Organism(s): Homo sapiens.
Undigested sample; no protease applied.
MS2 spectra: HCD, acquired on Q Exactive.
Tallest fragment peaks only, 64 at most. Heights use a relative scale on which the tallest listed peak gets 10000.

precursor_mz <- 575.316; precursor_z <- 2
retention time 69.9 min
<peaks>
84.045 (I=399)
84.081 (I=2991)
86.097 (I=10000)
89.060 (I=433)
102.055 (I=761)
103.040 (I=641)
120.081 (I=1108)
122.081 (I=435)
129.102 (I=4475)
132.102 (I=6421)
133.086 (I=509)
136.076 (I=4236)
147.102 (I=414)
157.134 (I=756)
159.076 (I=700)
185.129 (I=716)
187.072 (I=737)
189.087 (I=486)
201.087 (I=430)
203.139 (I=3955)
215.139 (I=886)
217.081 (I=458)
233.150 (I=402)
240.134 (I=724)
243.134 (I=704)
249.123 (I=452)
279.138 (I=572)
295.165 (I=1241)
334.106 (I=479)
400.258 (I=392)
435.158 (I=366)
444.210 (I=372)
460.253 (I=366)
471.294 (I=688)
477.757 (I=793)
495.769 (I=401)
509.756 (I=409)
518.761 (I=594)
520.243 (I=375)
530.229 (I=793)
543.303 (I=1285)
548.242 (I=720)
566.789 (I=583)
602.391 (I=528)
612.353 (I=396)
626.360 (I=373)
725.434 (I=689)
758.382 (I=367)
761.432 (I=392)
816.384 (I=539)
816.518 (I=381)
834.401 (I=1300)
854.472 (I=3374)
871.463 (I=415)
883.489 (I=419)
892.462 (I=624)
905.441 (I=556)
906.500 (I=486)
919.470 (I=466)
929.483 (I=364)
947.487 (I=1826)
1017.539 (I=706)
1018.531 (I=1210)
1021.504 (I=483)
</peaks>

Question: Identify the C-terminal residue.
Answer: Leucine or isoleucine (L/I)

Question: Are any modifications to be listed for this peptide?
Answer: Yes. On the peptide: oxidation on M3.

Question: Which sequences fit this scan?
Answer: GEM[Oxidation]TLKSALAL (firm)

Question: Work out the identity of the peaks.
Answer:
m/z 132.10: y1 +L
m/z 203.14: y2 +A
m/z 602.39: y6
m/z 816.52: y8 +TL
m/z 187.07: b2 +GE
m/z 334.11: b3 +M[Oxidation]
m/z 435.16: b4 +T
m/z 548.24: b5 +L
m/z 834.40: b8 +KSA
m/z 947.49: b9 +L
m/z 1018.53: b10 +A
m/z 185.13: y2-H2O
m/z 530.23: b5-H2O
m/z 816.38: b8-H2O
m/z 883.49: b9-CH4SO
m/z 929.48: b9-H2O
m/z 159.08: a2
m/z 520.24: a5
m/z 215.14: internal TL
m/z 400.26: internal LKSA
m/z 84.05: immonium E-H2O
m/z 84.08: immonium K-NH3
m/z 86.10: immonium L/I
m/z 102.06: immonium E

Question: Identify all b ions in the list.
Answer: b2, b3, b4, b5, b8, b9 and b10.

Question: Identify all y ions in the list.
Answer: y1, y2, y6 and y8.

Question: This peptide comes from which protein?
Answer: Proteasome subunit alpha type-4 (PSMA4, P25789), residues 182 to 192.